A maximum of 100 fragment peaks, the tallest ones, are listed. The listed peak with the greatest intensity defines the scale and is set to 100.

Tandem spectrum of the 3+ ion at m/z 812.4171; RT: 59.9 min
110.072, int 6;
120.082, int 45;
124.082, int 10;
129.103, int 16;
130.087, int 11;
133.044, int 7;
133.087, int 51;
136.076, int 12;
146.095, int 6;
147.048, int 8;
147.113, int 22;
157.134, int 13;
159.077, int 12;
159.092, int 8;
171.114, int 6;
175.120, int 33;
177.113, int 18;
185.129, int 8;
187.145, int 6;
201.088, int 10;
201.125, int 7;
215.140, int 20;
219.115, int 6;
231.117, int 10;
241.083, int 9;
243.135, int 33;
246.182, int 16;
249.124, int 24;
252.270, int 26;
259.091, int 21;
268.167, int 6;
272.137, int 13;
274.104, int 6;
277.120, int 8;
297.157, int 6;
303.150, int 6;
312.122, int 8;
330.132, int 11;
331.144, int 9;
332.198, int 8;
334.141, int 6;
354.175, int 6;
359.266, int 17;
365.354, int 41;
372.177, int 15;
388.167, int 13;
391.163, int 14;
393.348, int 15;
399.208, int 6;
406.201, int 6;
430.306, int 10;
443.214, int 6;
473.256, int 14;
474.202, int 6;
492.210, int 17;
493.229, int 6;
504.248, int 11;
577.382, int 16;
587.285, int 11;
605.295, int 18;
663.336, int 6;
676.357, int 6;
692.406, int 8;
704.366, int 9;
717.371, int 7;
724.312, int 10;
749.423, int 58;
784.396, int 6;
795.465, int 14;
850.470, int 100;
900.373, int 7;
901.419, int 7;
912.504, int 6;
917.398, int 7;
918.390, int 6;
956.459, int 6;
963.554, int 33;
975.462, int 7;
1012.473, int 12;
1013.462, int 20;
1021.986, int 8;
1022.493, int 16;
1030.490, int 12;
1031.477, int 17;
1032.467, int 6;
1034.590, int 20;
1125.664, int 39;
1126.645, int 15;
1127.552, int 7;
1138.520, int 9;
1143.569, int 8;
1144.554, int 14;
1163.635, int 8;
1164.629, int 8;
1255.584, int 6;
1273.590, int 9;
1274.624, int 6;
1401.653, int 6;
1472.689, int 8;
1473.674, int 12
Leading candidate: EFNGQH[Carbamidomethyl]FILEEAITGDFALVK
Match probability: 0.55
Alternatives: [Carbamidomethyl]-EFNGQHFILEEAITGDFALVK (0.10); none of these (0.35)
The doubt is over which residue is modified.
Precursor neutral mass: 2434.229 Da
Annotated peaks for the first candidate: 850.470 y8, 749.423 y7, 120.082 immonium F, 963.554 y9, 249.124 a2, 147.113 y1, 1013.462 b8-NH3, 1034.590 y10, 359.266 y3, 246.182 y2, 577.382 y5, 129.103 y1-H2O, 372.177 LEE internal, 391.163 b3, 1012.473 b8-H2O, 1030.490 b8, 330.132 EEA internal, 130.087 y1-NH3, 430.306 y4, 1472.689 b12, 332.198 FAL internal, 277.120 b2, 312.122 EEA-H2O internal, 1164.629 y11 iso1, 692.406 y6, 1163.635 y11, 1143.569 b9, 917.398 b7, 900.373 b7-NH3, 443.214 LEEA internal, 274.104 TGD internal, 334.141 DFA internal, 1401.653 b11, 110.072 immonium H, 1255.584 b10-NH3, 784.396 b13-H2O++

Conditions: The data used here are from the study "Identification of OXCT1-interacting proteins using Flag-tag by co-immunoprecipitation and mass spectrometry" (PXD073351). Sample source (organism): Homo sapiens. Sample details: strain: Huh7; material: cells; extract: Flag immunoprecipitate, in-gel trypsin digest. Proteins were cut into peptides with trypsin. Fragmentation by HCD; spectra measured on Q Exactive HF-X.